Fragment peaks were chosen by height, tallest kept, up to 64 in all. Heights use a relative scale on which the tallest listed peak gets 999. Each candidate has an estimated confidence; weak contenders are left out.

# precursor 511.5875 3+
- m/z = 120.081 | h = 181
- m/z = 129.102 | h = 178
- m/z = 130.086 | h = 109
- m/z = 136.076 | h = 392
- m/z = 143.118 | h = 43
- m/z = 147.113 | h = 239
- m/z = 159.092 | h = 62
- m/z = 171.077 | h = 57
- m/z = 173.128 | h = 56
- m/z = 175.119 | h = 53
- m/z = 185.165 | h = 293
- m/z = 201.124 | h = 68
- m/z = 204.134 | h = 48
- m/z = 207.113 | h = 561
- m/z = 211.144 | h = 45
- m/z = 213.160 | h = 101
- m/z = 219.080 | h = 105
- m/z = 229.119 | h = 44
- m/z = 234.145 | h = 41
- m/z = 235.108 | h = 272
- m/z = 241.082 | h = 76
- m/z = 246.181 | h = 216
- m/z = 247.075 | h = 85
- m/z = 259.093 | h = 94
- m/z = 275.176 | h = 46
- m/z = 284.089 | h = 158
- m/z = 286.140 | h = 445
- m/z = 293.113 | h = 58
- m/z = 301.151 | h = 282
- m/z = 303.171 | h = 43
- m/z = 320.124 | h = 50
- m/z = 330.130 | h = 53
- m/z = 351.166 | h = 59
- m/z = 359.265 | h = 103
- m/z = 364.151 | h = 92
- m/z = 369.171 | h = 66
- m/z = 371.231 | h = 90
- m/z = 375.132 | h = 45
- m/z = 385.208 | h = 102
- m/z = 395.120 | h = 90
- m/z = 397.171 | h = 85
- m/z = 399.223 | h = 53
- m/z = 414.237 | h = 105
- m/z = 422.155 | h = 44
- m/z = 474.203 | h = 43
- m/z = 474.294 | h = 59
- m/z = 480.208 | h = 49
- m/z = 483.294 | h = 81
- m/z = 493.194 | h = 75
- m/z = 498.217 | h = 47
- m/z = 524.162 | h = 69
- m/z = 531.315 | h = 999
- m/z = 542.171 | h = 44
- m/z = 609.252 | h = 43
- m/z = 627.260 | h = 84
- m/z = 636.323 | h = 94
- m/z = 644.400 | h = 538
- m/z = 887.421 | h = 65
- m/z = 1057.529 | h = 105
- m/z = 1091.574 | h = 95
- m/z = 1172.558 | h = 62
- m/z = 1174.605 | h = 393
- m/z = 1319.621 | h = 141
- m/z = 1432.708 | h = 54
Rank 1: AYEEAN[-17.0265]DLLGDIVK (favoured)
Observed mass: 1531.741 Da
Fragment matches:
- m/z = 120.081 | h = 181 | assignment = unknown
- m/z = 129.102 | h = 178 | assignment = y1-H2O
- m/z = 130.086 | h = 109 | assignment = y1-NH3
- m/z = 136.076 | h = 392 | assignment = Y immonium
- m/z = 143.118 | h = 43 | assignment = unknown
- m/z = 147.113 | h = 239 | assignment = y1
- m/z = 159.092 | h = 62 | assignment = unknown
- m/z = 171.077 | h = 57 | assignment = unknown
- m/z = 173.128 | h = 56 | assignment = unknown
- m/z = 175.119 | h = 53 | assignment = unknown
- m/z = 185.165 | h = 293 | assignment = int IV-CO
- m/z = 201.124 | h = 68 | assignment = int DL-CO
- m/z = 204.134 | h = 48 | assignment = unknown
- m/z = 207.113 | h = 561 | assignment = a2
- m/z = 211.144 | h = 45 | assignment = unknown
- m/z = 213.160 | h = 101 | assignment = int IV
- m/z = 219.080 | h = 105 | assignment = unknown
- m/z = 229.119 | h = 44 | assignment = int DL
- m/z = 234.145 | h = 41 | assignment = unknown
- m/z = 235.108 | h = 272 | assignment = b2
- m/z = 241.082 | h = 76 | assignment = int EE-H2O
- m/z = 246.181 | h = 216 | assignment = y2
- m/z = 247.075 | h = 85 | assignment = unknown
- m/z = 259.093 | h = 94 | assignment = int EE
- m/z = 275.176 | h = 46 | assignment = unknown
- m/z = 284.089 | h = 158 | assignment = int AN[-17.0265]D
- m/z = 286.140 | h = 445 | assignment = int LGD
- m/z = 293.113 | h = 58 | assignment = int YE
- m/z = 301.151 | h = 282 | assignment = unknown
- m/z = 303.171 | h = 43 | assignment = unknown
- m/z = 320.124 | h = 50 | assignment = unknown
- m/z = 330.130 | h = 53 | assignment = int EEA
- m/z = 351.166 | h = 59 | assignment = unknown
- m/z = 359.265 | h = 103 | assignment = y3
- m/z = 364.151 | h = 92 | assignment = b3
- m/z = 369.171 | h = 66 | assignment = unknown
- m/z = 371.231 | h = 90 | assignment = unknown
- m/z = 375.132 | h = 45 | assignment = unknown
- m/z = 385.208 | h = 102 | assignment = int GDIV
- m/z = 395.120 | h = 90 | assignment = unknown
- m/z = 397.171 | h = 85 | assignment = int AN[-17.0265]DL
- m/z = 399.223 | h = 53 | assignment = int DLLG
- m/z = 414.237 | h = 105 | assignment = unknown
- m/z = 422.155 | h = 44 | assignment = int YEE
- m/z = 474.203 | h = 43 | assignment = unknown
- m/z = 474.294 | h = 59 | assignment = y4
- m/z = 480.208 | h = 49 | assignment = unknown
- m/z = 483.294 | h = 81 | assignment = unknown
- m/z = 493.194 | h = 75 | assignment = b4
- m/z = 498.217 | h = 47 | assignment = unknown
- m/z = 524.162 | h = 69 | assignment = unknown
- m/z = 531.315 | h = 999 | assignment = y5
- m/z = 542.171 | h = 44 | assignment = unknown
- m/z = 609.252 | h = 43 | assignment = unknown
- m/z = 627.260 | h = 84 | assignment = unknown
- m/z = 636.323 | h = 94 | assignment = unknown
- m/z = 644.400 | h = 538 | assignment = y6
- m/z = 887.421 | h = 65 | assignment = unknown
- m/z = 1057.529 | h = 105 | assignment = unknown
- m/z = 1091.574 | h = 95 | assignment = unknown
- m/z = 1172.558 | h = 62 | assignment = unknown
- m/z = 1174.605 | h = 393 | assignment = unknown
- m/z = 1319.621 | h = 141 | assignment = unknown
- m/z = 1432.708 | h = 54 | assignment = unknown

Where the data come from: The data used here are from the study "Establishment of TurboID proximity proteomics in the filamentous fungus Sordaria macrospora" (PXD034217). The sample was obtained from Sordaria macrospora. Proteins were digested with trypsin. Instrument | Q Exactive HF. The software merged each recognised isotope cluster into one peak at charge 1.